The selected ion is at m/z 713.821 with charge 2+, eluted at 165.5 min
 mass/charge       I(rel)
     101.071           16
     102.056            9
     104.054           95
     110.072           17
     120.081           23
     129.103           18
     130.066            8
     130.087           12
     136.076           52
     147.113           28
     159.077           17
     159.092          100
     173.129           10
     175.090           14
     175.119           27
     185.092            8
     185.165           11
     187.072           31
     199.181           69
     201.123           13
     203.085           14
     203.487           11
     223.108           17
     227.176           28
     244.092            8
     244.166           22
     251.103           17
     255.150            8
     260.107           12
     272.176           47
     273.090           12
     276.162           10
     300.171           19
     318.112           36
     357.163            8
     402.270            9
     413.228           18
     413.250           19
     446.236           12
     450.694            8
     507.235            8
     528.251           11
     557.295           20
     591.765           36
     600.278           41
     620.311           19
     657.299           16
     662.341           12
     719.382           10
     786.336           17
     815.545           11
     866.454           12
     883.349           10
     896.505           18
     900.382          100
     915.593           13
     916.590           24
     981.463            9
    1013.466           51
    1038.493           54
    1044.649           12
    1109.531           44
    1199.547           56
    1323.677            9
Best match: DAMAGDFVNMVEK [99%]
Mods: none
Elemental formula: C60H95N15O21S2
Theoretical neutral mass: 1425.6268 Da
Share of listed intensity explained: 28%
Bond coverage: 7 of 12
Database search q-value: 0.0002
Observed mass: 1425.627 Da
Cleavage: one end was not made by the enzyme
Stretches of unproven order: D1-A2, D6-F7, N9-E12
Peak annotations: 104.054 (imm(M)) | 1038.493 (y9) | 1109.531 (y10) | 318.112 (b3) | 187.072 (b2) | 147.113 (y1) | 120.081 (imm(F)) | 620.311 (y5) | 129.103 (y1-H2O) | 159.077 (a2) | 260.107 (internal MAG) | 130.087 (y1-NH3) | 719.382 (y6) | 981.463 (y8) | 102.056 (imm(E)) | 244.092 (internal AGD)

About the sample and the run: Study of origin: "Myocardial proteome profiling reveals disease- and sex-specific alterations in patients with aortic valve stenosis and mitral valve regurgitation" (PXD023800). Source organism: Homo sapiens. The proteins underwent trypsin digestion. The method of fragmentation was HCD.